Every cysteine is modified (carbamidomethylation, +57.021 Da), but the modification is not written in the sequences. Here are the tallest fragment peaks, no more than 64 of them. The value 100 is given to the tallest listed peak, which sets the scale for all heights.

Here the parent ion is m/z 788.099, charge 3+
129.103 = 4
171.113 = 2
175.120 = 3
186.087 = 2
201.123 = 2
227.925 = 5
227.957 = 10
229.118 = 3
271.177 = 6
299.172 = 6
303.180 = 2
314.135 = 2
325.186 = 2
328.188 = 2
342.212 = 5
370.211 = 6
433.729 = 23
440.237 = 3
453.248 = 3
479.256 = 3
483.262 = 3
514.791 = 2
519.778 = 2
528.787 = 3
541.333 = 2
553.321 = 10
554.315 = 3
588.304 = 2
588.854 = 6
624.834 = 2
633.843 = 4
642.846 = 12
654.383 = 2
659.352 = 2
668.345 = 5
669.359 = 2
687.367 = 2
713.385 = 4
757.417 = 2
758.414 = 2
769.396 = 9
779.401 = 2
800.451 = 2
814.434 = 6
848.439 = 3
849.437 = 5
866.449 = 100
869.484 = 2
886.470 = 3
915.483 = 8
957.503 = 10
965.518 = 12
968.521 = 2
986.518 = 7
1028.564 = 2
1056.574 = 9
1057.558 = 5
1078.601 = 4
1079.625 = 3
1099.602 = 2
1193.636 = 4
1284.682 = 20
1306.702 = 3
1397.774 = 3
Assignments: internal GL 171.113, y1 175.120, b3 186.087, internal LD-CO 201.123, internal LD 229.118, a4 271.177, b4 299.172, y2 303.180, internal PTD 314.135, internal VLD 328.188, a5 342.212, b5 370.211, y7++ 433.729, y3 440.237, b6-H2O 453.248, b11++ 479.256, y8++ 483.262, b12-H2O++ 519.778, b12++ 528.787, y4 553.321, y10-H2O++ 588.304, b14-H2O++ 633.843, b14++ 642.846, y5 668.345, b9 757.417, y6 769.396, y7-H2O 848.439, y7 866.449, b10 886.470, b11 957.503, y8 965.518, b12 1056.574, y9 1078.601, y10 1193.636, b14 1284.682, y11 1306.702, b15 1397.774
Sequence: AGGLATTGKEAVLDIVPTDIHQR
Probability: 0.99
Mods: none; Molecular formula: C102H172N30O34; Monoisotopic mass: 2361.2652 Da; Share of listed intensity explained: 76%; Cleavages seen: 17 of 22; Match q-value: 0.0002; Neutral mass: 2361.275 Da; Residues whose order the peaks leave open: A1-G3, T6-K9

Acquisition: Species in the dataset: Mus musculus and Heterocephalus glaber. The sample: extract: in-gel tryptic digest. Digested with trypsin. Spectra from Orbitrap Exploris 480, fragmentation method HCD.